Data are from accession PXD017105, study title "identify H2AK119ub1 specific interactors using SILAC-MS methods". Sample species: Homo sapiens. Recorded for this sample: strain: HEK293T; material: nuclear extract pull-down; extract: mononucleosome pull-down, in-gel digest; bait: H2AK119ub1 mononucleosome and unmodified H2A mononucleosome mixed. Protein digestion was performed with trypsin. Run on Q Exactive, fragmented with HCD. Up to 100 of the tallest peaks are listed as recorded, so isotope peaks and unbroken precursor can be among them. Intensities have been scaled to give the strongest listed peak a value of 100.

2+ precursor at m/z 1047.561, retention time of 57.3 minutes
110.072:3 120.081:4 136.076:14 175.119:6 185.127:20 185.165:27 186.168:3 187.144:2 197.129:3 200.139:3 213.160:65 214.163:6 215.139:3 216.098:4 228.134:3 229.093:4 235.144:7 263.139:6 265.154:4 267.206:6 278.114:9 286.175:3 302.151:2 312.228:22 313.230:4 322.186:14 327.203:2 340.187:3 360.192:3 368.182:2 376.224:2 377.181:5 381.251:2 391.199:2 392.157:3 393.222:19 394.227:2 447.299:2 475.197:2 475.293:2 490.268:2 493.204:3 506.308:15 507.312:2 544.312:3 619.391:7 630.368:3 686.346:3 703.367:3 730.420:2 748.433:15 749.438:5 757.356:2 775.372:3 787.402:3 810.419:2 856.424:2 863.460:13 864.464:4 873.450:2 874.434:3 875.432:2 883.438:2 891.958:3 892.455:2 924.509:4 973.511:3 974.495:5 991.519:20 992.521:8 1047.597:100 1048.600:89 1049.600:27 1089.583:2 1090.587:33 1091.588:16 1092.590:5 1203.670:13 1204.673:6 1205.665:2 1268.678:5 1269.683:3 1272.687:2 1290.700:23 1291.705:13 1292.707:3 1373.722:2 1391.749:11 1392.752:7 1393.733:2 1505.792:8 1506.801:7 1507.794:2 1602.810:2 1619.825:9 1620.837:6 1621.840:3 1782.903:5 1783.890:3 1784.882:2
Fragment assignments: 185.127: y1 +R[Label:13C(6)15N(4)], 322.186: y2 +H, 393.222: y3 +A, 506.308: y4 +L, 619.391: y5 +I, 748.433: y6 +E, 863.460: y7 +D, 991.519: y8 +Q, 1090.587: y9 +V, 1203.670: y10 +I, 1290.700: y11 +S, 1391.749: y12 +T, 1505.792: y13 +N, 1619.825: y14 +N, 810.419: y14++, 1782.903: y15 +Y, 891.958: y15++, 213.160: b2 +VL, 312.228: b3 +V, 475.293: b4 +Y, 730.420: y6-H2O, 973.511: y8-H2O, 974.495: y8-NH3, 1272.687: y11-H2O, 1602.810: y14-NH3, 883.438: y15-NH3++, 686.346: b6-NH3, 787.402: b7-NH3, 873.450: b8-H2O, 874.434: b8-NH3, 185.165: a2, 447.299: a4, 200.139: internal-VQ-CO, 216.098: internal-NT, 228.134: internal-VQ, 229.093: internal-NN, 235.144: internal-VY-CO, 263.139: internal-VY, 278.114: internal-YN, 376.224: internal-LVY, 377.181: internal-VYN, 392.157: internal-YNN, 490.268: internal-LVYN, 493.204: internal-YNNT, 110.072: imm. H, 136.076: imm. Y, 186.168: a2 M+1, 214.163: b2 M+1, 313.230: b3 M+1, 394.227: y3 M+1, 507.312: y4 M+1, 749.438: y6 M+1, 864.464: y7 M+1, 875.432: b8-NH3 M+1, 892.455: y15++ M+1, 992.521: y8 M+1, 1091.588: y9 M+1, 1092.590: y9 M+2, 1204.673: y10 M+1, 1291.705: y11 M+1, 1292.707: y11 M+2, 1392.752: y12 M+1, 1506.801: y13 M+1, 1507.794: y13 M+2, 1620.837: y14 M+1, 1621.840: y14 M+2
Candidate sequences: {"VLVYNNTSIVQDEILAHR[Label:13C(6)15N(4)]": 0.99}
Mods: a heavy SILAC label on R18
Chemical formula: C86[13C]6H150N22[15N]4O29
Cleavages seen: 16 of 17
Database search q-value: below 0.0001
Organism: Homo sapiens
Precursor neutral mass: 2093.107 Da
Residues the ladder does not order: V1-L2